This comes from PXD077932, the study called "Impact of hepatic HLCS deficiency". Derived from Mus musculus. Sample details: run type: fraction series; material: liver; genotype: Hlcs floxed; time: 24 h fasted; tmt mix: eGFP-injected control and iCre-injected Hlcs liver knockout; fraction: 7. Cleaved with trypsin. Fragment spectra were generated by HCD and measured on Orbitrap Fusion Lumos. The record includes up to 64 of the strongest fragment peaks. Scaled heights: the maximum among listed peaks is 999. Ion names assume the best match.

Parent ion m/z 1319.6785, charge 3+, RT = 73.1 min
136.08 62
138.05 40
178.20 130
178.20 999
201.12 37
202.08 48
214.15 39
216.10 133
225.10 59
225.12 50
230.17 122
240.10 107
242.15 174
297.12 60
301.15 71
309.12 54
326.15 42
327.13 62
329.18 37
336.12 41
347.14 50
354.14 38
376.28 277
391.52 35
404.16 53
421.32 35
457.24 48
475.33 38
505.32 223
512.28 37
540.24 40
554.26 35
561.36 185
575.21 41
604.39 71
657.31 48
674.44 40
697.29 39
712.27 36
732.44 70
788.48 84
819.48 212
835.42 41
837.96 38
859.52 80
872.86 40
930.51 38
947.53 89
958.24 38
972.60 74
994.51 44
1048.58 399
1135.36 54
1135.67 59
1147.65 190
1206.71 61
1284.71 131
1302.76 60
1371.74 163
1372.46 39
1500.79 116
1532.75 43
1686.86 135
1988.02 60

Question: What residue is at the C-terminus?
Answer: K (lysine).

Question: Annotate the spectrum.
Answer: 376.28: y1; 505.32: y2; 604.39: y3; 732.44: y4; 819.48: y5; 947.53: y6; 1048.58: y7; 1147.65: y8; 1284.71: y9; 1371.74: y10; 1500.79: y11; 1686.86: y12; 1988.02: y15; 994.51: y15++; 242.15: b2; 329.18: b3; 457.24: b4; 930.51: y6-NH3; 835.42: y12-NH3++; 225.12: b2-NH3; 214.15: a2; 201.12: int(LS); 202.08: int(SN); 216.10: int(QS); 225.10: int(SH); 301.15: int(SNV); 347.14: int(SQM); 354.14: int(ESH); 404.16: int(QMSG); 230.17: intact tag

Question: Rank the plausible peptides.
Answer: LQSQMSGQQLVEQSNVVLSTLWESHVTQSQVEK(+229.16)
Reliability: 0.99
Next best: nothing close

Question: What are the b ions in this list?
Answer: b2, b3 and b4.

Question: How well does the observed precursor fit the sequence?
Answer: The expected m/z is 1319.6790, making the error -0.4 ppm.

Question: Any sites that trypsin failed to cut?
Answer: Missed cleavages: none.